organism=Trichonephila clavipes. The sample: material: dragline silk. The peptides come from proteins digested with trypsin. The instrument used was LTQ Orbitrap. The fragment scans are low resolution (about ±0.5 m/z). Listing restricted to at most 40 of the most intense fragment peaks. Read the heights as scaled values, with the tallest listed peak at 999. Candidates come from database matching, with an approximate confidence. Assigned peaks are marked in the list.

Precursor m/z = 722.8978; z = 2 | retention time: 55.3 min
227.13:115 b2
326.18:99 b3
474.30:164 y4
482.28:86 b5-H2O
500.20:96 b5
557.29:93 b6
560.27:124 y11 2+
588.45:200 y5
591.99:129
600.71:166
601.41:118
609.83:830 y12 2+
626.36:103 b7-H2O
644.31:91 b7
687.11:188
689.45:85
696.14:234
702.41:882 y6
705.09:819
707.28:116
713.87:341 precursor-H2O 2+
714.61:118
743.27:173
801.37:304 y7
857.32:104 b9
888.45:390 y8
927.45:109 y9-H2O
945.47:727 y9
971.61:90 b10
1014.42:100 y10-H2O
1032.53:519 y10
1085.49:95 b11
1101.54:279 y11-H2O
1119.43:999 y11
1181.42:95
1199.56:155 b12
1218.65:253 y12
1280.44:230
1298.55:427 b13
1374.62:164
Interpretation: ILVSSGSVNNNNVK
Assignment confidence: 0.99
Other contenders: none in contention
From protein: Aciniform spidroin 1A variant 1 (AcSp1A1, A0A8X6WHC4)
Neutral mass: 1443.781 Da
Peptide ends: one end was not made by the enzyme